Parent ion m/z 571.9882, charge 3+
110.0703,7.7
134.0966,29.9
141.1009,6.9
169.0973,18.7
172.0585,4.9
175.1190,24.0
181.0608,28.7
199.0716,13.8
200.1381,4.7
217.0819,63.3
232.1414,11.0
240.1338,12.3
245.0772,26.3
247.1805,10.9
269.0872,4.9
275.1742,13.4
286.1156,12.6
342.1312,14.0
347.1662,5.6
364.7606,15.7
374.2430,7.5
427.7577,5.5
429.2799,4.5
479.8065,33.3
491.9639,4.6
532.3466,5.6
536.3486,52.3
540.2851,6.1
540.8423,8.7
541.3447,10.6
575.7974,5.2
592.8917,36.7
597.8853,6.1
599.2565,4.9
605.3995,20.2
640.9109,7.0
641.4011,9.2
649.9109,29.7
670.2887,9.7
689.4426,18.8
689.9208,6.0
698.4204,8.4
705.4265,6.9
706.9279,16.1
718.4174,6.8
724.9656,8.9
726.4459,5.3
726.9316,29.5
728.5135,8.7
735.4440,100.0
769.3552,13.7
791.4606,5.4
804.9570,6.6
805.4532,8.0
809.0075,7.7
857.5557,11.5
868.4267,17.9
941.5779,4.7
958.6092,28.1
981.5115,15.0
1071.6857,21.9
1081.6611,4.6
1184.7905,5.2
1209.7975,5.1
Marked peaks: y1+ +R 175.1190, y5+ 728.5135, y5++ 364.7606, y6+ +E 857.5557, y6++ 429.2799, y7+ +T 958.6092, y7++ 479.8065, y8+ +L 1071.6857, y8++ 536.3486, y9++ +L 592.8917, y10++ +N 649.9109, y11++ +N 706.9279, y12++ +G 735.4440, b2+ +DE 245.0772, y7-NH3+ 941.5779, y10-H2O++ 640.9109, y10-NH3++ 641.4011, y11-NH3++ 698.4204, y12-H2O++ 726.4459, y12-NH3++ 726.9316, a2+ 217.0819, int. GNN 286.1156
Putative peptide: DEGNNLLTEK[+28.0313]QK[+28.0313]LR - 85%
Elemental formula: C73H128N22O25 | Error: +0.4 ppm | Backbone bonds with an ion: 9 of 13 | From protein: SPARC (Sparc, P07214) | Protein's organism: Mus musculus | Observed mass: 1712.943 Da | Stretches of unproven order: D1-E2, K10-L13

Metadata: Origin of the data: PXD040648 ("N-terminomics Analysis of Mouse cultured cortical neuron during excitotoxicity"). The sample was taken from Mus musculus. Sample conditions: strain: C57BL/6; material: primary cortical neurons (embryonic, 7 days in vitro); medium: neurobasal medium with B27; extract: N-terminal peptide enrichment (TAILS); fraction: fraction 2. Proteolytic enzyme: trypsin. Fragment spectra were generated by HCD and measured on LTQ Orbitrap.